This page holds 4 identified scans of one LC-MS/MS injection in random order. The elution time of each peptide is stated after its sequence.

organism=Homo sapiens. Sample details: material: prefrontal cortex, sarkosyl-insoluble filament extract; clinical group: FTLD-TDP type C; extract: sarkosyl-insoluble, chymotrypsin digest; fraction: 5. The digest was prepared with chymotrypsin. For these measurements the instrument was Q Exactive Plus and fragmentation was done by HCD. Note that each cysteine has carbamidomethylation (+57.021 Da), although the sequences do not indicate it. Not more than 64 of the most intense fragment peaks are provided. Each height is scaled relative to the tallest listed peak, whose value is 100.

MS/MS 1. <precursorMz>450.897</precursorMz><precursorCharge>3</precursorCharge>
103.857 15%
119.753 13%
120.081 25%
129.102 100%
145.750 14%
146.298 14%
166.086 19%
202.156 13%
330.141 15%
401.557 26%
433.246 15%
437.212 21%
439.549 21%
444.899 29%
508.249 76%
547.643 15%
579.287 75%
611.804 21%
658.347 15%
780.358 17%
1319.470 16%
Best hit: KKDAQSNAARDF
Posterior probability: 99%
Peak assignments: 120.081: immonium F; 129.102: b2++; 166.086: y1+; 330.141: internal-QSN; 437.212: y3+; 444.899: prec-H2O+++; 508.249: y4+; 579.287: y5+; 658.347: b6+; 780.358: y7+
Retention time: 15.0 min

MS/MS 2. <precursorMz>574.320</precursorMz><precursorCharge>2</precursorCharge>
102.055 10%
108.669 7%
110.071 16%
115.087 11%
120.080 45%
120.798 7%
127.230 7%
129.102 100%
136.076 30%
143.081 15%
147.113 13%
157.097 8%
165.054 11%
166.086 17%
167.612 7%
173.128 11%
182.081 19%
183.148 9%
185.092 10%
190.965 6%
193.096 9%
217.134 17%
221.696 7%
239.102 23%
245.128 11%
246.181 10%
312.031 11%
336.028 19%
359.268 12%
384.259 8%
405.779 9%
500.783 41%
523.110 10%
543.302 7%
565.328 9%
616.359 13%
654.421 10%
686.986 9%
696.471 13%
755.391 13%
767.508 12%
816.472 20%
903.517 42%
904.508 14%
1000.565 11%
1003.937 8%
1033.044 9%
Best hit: FPSSLGEAIVK
Posterior probability: 99%
Peak assignments: 102.055: immonium E; 120.080: immonium F; 129.102: y1-H2O+; 147.113: y1+; 217.134: a2+; 245.128: b2+; 246.181: y2+; 359.268: y3+; 500.783: y10++; 616.359: y6+; 816.472: y8+; 903.517: y9+; 1000.565: y10+
Retention time: 77.5 min

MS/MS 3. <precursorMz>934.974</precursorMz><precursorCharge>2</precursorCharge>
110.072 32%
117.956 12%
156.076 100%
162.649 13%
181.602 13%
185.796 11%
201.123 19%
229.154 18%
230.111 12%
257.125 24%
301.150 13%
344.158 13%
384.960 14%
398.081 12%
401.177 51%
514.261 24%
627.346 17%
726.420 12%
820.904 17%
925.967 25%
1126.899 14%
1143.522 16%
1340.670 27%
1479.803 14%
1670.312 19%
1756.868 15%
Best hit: EVTQANGKWEVLIGSTH
Posterior probability: 99%
Peak assignments: 110.072: immonium H; 156.076: y1+; 201.123: a2+; 230.111: internal-TQ; 257.125: y2+; 301.150: internal-TQA; 344.158: y3+; 401.177: y4+; 514.261: y5+; 627.346: y6+; 726.420: y7+; 925.967: prec-H2O++; 1143.522: b10+
Retention time: 78.8 min

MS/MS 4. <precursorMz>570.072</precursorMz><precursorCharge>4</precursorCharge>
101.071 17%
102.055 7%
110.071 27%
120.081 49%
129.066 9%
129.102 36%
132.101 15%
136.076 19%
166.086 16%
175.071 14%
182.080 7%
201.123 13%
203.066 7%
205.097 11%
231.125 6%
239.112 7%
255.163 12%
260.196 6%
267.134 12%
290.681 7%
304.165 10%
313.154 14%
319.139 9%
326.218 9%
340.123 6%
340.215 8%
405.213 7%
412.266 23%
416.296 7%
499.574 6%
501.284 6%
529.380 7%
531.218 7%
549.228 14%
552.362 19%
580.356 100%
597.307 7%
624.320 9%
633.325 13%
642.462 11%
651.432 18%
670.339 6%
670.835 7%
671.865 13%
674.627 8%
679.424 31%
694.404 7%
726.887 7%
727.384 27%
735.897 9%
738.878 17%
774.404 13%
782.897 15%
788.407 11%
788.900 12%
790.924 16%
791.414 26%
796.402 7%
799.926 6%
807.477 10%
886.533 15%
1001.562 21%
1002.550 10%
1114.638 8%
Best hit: ARALPAVQQNNLDEDLIRKL
Posterior probability: 99%
Peak assignments: 101.071: immonium Q; 102.055: immonium E; 132.101: y1+; 255.163: b5++; 260.196: y2+; 290.681: b6++; 340.215: b7++; 412.266: b4+; 416.296: y3+; 501.284: y8++; 529.380: y4+; 552.362: a6+; 580.356: b6+; 642.462: y5+; 651.432: a7+; 671.865: y11++; 679.424: b7+; 726.887: y12-H2O++; 727.384: y12-NH3++; 735.897: y12++; 790.924: y13-H2O++; 791.414: y13-NH3++; 799.926: y13++; 807.477: b8+; 886.533: y7+; 1001.562: y8+; 1114.638: y9+
Retention time: 89.6 min